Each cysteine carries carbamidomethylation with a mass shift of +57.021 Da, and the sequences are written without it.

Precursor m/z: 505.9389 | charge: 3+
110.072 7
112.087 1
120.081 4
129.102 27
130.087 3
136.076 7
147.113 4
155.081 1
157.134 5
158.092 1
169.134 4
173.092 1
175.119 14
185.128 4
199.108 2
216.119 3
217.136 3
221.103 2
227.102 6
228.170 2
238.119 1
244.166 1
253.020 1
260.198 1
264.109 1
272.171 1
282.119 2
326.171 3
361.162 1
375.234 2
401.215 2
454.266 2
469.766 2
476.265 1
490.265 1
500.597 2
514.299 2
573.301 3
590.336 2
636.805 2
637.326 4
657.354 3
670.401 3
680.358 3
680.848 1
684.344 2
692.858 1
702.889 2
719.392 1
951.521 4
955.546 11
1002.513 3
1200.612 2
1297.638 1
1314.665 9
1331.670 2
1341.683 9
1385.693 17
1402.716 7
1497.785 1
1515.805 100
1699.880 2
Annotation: 112.09 = Imm-R-17, 120.08 = Imm-F, 157.13 = a2, 158.09 = y1-17, 175.12 = y1, 185.13 = b2, 401.22 = y3, 469.77 = y7-17^2+, 514.30 = y4, 670.40 = y5, 692.86 = y11-18^2+, 955.55 = y7, 1002.51 = b8, 1200.61 = y9-17, 1314.67 = y10-17, 1331.67 = y10, 1341.68 = b11, 1385.69 = y11-17, 1402.72 = y11, 1515.81 = precursor
Sequence: IANFDRERIPER - secure
Mods: none | Theoretical neutral mass: 1514.7954 Da | Mass error: -0.3 ppm | Share of listed intensity explained: 62% | Source protein: Catalase (LOC100826491, I1HA44) | Species: Brachypodium distachyon | Measured neutral mass: 1514.795 Da

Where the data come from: organism=Brachypodium distachyon. The sample: material: leaf; health: healthy; extract: co-immunoprecipitation eluate, in-gel trypsin digest. enzyme=trypsin. The measurements were made on Q Exactive HF. Fragment peaks have been charge-reduced to 1+ wherever their charge could be determined.